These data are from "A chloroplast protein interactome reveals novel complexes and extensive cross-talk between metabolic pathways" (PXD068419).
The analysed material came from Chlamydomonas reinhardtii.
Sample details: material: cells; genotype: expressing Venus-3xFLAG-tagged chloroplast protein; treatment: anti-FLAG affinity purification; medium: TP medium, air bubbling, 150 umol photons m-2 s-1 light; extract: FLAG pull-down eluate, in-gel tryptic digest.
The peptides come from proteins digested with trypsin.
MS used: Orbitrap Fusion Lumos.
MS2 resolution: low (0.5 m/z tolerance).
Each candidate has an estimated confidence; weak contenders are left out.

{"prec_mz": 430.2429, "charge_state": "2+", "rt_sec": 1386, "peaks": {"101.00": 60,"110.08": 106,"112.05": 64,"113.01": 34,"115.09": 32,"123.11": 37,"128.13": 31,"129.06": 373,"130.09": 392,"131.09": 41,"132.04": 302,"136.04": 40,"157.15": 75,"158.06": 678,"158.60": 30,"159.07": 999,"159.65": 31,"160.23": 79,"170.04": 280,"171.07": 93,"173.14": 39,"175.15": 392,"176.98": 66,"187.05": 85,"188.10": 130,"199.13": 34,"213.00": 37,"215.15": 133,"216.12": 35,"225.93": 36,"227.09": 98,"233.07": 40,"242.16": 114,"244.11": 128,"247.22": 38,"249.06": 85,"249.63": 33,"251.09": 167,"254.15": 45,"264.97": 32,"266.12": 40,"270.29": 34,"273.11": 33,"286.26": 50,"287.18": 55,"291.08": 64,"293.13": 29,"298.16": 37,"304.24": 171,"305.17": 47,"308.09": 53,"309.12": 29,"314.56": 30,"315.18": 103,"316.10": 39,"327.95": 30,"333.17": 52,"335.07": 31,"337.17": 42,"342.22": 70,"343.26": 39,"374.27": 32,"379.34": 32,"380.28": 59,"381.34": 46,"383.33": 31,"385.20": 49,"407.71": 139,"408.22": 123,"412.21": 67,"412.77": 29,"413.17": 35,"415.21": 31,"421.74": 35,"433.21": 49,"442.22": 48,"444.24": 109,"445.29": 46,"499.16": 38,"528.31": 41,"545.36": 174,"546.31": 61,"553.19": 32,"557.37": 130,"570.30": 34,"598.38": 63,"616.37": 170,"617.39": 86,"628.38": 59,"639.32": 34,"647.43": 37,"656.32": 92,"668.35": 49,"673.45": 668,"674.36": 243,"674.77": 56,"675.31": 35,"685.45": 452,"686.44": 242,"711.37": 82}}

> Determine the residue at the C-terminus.
The residue is arginine (R).

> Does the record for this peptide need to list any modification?
Nope.

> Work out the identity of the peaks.
673.45  y6
685.45  b6
175.15  y1
674.36  y6 isotope
686.44  b6 isotope
545.36  y4
616.37  y5
557.37  b5
244.11  b2
444.24  b4
315.18  b3
617.39  y5 isotope
157.15  y1-H2O
598.38  y5-H2O
546.31  y4 isotope
287.18  a3
286.26  y2-NH3
668.35  b6-NH3
528.31  y4-NH3

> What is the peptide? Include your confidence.
* WGAEIKR - fairly confident

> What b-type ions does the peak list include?
b2, b3, b4, b5 and b6.

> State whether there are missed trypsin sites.
The chain stayed uncut after K6, which makes 1.